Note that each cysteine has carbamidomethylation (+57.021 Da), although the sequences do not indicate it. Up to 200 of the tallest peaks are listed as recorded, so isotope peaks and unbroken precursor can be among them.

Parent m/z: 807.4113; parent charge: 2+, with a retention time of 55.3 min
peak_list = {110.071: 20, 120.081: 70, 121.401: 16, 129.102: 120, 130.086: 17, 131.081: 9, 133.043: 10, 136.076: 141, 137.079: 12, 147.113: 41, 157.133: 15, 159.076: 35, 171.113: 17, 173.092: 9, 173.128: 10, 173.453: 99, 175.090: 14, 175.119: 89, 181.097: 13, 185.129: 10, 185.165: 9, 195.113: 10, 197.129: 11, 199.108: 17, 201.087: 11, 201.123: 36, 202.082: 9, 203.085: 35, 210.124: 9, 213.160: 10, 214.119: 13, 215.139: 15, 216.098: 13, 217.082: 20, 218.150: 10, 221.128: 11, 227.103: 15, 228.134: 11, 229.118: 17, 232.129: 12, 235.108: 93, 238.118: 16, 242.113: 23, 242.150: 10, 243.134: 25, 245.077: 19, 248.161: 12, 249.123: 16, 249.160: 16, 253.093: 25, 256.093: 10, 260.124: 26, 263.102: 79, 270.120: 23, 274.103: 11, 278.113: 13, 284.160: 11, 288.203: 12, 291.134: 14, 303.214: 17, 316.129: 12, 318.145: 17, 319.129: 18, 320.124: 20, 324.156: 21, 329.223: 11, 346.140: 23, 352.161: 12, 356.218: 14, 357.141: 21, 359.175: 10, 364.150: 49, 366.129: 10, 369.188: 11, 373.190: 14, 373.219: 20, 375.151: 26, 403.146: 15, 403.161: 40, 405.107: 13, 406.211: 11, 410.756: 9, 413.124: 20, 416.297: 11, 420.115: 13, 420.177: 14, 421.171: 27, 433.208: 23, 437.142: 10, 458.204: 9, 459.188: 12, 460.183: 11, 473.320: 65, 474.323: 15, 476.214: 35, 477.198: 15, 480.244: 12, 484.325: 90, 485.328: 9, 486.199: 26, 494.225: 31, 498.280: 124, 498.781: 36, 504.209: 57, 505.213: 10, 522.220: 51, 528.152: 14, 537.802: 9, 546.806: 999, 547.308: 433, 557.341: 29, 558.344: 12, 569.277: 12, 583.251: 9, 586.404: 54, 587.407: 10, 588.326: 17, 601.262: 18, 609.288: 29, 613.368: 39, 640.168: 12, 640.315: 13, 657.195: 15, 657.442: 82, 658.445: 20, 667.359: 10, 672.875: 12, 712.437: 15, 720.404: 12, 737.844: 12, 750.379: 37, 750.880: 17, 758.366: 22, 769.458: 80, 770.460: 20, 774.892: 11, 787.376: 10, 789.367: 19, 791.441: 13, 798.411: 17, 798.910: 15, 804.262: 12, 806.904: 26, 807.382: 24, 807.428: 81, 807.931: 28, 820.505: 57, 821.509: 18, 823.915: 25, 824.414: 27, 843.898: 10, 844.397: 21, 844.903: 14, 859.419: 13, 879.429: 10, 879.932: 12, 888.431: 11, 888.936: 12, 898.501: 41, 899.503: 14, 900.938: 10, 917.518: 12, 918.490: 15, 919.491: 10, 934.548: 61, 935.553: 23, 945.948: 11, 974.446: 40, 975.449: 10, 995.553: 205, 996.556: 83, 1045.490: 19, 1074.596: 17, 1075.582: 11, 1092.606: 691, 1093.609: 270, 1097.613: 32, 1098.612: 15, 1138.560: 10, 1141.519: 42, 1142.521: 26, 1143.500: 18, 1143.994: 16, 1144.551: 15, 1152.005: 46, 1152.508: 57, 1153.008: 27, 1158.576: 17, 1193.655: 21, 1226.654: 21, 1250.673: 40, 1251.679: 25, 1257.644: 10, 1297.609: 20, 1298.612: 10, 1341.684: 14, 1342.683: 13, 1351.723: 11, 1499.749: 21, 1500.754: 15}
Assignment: DFTGTPPEGVEPVIR (prob. 99%)
Mods: none | Mass error: -1.0 ppm | Backbone bonds with an ion: 12 of 14 | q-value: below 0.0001
Ions assigned: 175.119 is y_1; 288.203 is y_2; 484.325 is y_4; 613.368 is y_5; 712.437 is y_6; 769.458 is y_7; 898.501 is y_8; 995.553 is y_9; 498.280 is y_9++; 1092.606 is y_10; 546.806 is y_10++; 1193.655 is y_11; 1250.673 is y_12; 1351.723 is y_13; 263.102 is b_2; 364.150 is b_3; 421.171 is b_4; 522.220 is b_5; 1074.596 is y_10-H2O; 1075.582 is y_10-NH3; 537.802 is y_10-H2O++; 588.326 is y_11-H2O++; 667.359 is y_13-H2O++; 346.140 is b_3-H2O; 403.161 is b_4-H2O; 504.209 is b_5-H2O; 601.262 is b_6-H2O; 235.108 is a_2; 494.225 is a_5; 798.411 is prec-H2O++; 131.081 is int(TG-CO); 159.076 is int(TG); 171.113 is int(TP-CO); 181.097 is int(TP-H2O); 185.165 is int(VI-CO); 195.113 is int(PP); 197.129 is int(PV); 199.108 is int(TP); 201.123 is int(VE-CO); 213.160 is int(VI); 221.128 is int(FT-CO); 227.103 is int(PE); 229.118 is int(VE); 242.113 is int(TGT-H2O); 249.123 is int(FT); 260.124 is int(TGT); 324.156 is int(PPE); 480.244 is int(PPEGV); 609.288 is int(PPEGVE); 120.081 is imm. F; 485.328 is y_4 isotope; 498.781 is y_9++ isotope; 505.213 is b_5-H2O isotope; 547.308 is y_10++ isotope; 770.460 is y_7 isotope; 798.910 is prec-H2O++ isotope; 899.503 is y_8 isotope; 996.556 is y_9 isotope; 1093.609 is y_10 isotope; 1251.679 is y_12 isotope

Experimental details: The study covers Sulfurospirillum multivorans and Sulfurospirillum cavolei NBRC 109482. Sample details: material: cells; extract: crude extract, short SDS gel cleanup. Peptides were produced with trypsin as the protease. Setup: Orbitrap Fusion, HCD.